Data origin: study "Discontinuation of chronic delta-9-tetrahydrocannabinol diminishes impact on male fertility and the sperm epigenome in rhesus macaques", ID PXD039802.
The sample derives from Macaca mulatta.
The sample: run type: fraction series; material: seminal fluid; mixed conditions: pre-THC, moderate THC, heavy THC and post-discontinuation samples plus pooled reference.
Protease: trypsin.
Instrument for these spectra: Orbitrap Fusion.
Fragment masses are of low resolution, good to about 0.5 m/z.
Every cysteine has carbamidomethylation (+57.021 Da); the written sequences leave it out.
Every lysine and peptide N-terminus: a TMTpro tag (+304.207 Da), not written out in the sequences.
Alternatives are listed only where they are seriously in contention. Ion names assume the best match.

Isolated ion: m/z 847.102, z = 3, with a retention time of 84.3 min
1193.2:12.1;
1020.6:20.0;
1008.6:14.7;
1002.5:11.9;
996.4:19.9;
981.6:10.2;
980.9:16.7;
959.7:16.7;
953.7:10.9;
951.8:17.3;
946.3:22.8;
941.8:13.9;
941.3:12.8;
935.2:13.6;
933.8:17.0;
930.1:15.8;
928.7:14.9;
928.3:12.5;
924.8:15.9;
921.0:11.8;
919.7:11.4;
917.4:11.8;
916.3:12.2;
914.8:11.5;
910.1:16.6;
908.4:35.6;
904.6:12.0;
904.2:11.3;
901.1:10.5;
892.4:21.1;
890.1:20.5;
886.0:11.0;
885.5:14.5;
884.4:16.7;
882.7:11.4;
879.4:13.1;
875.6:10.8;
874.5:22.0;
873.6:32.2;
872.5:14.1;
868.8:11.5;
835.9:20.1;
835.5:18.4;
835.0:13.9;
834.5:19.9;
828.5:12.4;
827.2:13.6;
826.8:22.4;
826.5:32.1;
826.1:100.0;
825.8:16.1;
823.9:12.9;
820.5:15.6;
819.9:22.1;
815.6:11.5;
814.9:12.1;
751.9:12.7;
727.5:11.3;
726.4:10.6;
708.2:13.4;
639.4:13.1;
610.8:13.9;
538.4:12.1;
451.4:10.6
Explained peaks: [(451.4, "y1"), (538.4, "y2"), (726.4, "y4"), (873.6, "y5"), (1020.6, "y6"), (610.8, "y8 2+"), (708.2, "y10 2+"), (828.5, "y12 2+"), (886.0, "y13 2+"), (951.8, "y14 2+"), (884.4, "b5"), (639.4, "y3 or y9 2+"), (874.5, "y5 M+1")]
Suggested sequence: GEM(+15.99)MDLQHGSLFFSTSK [0.55] or GEMM(+15.99)DLQHGSLFFSTSK [0.45]
Too few site-determining ions to place the modification firmly.
Protein match: L-lactate dehydrogenase (LDHC, F6R1L3)
Protein positions: 78-94
Observed mass: 2538.284 Da